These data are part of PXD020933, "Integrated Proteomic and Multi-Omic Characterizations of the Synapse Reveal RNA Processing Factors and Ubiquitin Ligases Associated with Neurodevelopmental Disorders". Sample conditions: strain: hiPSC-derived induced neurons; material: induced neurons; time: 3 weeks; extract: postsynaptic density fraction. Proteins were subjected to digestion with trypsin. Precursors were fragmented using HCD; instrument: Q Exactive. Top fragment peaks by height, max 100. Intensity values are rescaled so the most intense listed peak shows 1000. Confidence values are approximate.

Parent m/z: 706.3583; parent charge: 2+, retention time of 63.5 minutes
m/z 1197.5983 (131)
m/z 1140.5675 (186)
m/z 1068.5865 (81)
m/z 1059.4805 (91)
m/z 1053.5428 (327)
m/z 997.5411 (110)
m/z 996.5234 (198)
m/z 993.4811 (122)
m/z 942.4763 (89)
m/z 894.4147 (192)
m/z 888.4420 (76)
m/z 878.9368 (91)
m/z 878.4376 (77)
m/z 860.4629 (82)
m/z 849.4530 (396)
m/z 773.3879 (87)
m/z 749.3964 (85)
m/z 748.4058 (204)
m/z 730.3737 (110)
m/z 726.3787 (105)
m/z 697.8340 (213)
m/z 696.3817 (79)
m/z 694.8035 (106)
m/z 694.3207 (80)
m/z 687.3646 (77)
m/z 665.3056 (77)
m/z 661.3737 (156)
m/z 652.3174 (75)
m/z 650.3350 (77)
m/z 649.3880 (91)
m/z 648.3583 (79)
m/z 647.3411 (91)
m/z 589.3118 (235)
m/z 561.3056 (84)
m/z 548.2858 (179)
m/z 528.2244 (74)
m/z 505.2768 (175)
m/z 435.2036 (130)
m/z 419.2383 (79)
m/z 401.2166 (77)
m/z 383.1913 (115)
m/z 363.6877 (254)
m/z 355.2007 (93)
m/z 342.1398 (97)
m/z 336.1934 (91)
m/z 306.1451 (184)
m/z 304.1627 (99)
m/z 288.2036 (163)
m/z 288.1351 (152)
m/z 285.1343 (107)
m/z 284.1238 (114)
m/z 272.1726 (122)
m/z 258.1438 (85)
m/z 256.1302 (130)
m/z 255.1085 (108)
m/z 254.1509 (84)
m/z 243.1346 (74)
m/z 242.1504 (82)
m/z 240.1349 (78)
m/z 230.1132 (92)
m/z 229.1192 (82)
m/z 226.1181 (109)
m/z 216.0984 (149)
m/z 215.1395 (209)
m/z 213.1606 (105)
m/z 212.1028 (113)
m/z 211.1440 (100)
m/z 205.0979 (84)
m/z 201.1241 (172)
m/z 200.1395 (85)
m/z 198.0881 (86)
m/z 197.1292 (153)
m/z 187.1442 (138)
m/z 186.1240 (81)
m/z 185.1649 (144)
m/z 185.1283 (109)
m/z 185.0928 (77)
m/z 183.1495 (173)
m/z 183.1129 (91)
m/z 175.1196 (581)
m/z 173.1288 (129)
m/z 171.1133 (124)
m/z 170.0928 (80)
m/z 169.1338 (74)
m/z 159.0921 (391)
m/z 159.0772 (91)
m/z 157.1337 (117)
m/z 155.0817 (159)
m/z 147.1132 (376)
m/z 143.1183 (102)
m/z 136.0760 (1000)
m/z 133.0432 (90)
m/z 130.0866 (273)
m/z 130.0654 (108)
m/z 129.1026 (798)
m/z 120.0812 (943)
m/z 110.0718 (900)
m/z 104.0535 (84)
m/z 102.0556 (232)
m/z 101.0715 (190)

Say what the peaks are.
mz,ion
147.11,y1
505.28,y4
665.31,y5
894.41,y8
993.48,y9
205.10,b2
306.15,b3
129.10,y1-H2O
130.09,y1-NH3
288.14,b3-H2O
401.22,b4-H2O
120.08,Imm-F
133.04,Imm-C(cam)

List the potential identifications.
GFTLVSAAC[+57.0215]PFNK, very high

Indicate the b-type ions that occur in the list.
b2 and b3.

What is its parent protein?
Vezatin (VEZT, Q9HBM0, Homo sapiens), residues 234 to 246.

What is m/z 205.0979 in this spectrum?
mz=205.0979; ion=b2; description=the first 2 residues (GF), charge 1+